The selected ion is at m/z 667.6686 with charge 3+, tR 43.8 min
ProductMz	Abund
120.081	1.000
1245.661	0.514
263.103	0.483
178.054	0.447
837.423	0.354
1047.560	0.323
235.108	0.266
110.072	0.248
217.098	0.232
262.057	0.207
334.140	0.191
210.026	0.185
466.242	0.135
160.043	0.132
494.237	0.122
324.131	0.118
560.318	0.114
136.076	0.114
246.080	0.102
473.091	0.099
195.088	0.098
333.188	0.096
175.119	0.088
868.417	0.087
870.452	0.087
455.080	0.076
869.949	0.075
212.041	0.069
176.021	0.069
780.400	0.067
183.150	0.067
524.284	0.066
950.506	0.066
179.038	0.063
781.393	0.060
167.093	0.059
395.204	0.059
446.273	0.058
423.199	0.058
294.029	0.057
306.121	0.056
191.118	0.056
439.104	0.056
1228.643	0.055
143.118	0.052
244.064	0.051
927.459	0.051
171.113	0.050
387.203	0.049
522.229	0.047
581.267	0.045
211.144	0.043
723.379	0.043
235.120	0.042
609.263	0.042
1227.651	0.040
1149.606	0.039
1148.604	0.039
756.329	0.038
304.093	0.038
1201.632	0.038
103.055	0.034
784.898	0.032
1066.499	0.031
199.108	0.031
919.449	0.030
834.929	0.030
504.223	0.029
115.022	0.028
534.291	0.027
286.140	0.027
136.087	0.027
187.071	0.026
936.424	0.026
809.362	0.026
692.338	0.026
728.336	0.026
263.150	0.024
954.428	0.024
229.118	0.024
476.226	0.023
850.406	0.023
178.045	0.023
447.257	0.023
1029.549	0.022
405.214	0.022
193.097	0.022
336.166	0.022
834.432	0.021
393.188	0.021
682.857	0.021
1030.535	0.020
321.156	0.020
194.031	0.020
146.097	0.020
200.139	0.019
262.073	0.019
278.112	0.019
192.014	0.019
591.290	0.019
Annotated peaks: 175.119 -> y1 +R | 333.188 -> y3 +SA | 446.273 -> y4 +L | 560.318 -> y5 +N | 723.379 -> y6 +Y | 780.400 -> y7 +G | 837.423 -> y8 +G | 950.506 -> y9 +L | 1047.560 -> y10 +P | 524.284 -> y10^2+ | 1148.604 -> y11 +T | 1245.661 -> y12 +P | 784.898 -> y15^2+ +EGH | 834.432 -> y16^2+ +V | 869.949 -> y17^2+ +A | 927.459 -> y18^2+ +D | 263.103 -> b2 +FD | 334.140 -> b3 +A | 756.329 -> b7 | 954.428 -> b9 +PT | 1029.549 -> y10-H2O | 1030.535 -> y10-NH3 | 1227.651 -> y12-H2O | 1228.643 -> y12-NH3 | 682.857 -> y13-H2O^2+ | 936.424 -> b9-H2O | 235.108 -> a2 | 728.336 -> a7 | 143.118 -> int. AV-CO | 167.093 -> int. GH-CO | 171.113 -> int. AV | 183.150 -> int. PL-CO | 187.071 -> int. DA | 195.088 -> int. GH | 199.108 -> int. PT | 211.144 -> int. PL | 229.118 -> int. VE | 235.120 -> int. HP | 278.112 -> int. YN | 286.140 -> int. DAV | 306.121 -> int. EGH-H2O | 324.131 -> int. EGH | 336.166 -> int. HPT | 393.188 -> int. GHPT | 423.199 -> int. VEGH | 110.072 -> imm(H) | 120.081 -> imm(F) | 136.076 -> imm(Y) | 834.929 -> y16^2+ iso1 | 870.452 -> y17^2+ iso1 | 1149.606 -> y11 iso1
What it could be:
- FDAVEGHPTPLGGYNLSAR (very high, 99%)
Modifications: none; Molecular formula: C89H133N25O28; Monoisotopic mass: 1999.9752 Da; Mass error: +4.4 ppm; Explained intensity: 64%; Protein: Histone deacetylase 4 (HDAC4, P56524); Protein positions: 933-951; Peptide ends: one end was not made by the enzyme; Stretches of unproven order: E5-H7, S17-A18

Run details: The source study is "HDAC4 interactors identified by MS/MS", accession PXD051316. The biological material was derived from Homo sapiens. The sample: strain: SK-LMS-1; material: cell lysate; genotype: HDAC4-GFP expression; treatment: HDAC4-GFP pull-down (GFP-Trap beads); extract: immunoprecipitate, in-gel trypsin digest; method: nano LC-MS/MS, Top20 data-dependent acquisition. Digestion protease: trypsin. Tandem mass spectra were obtained by HCD.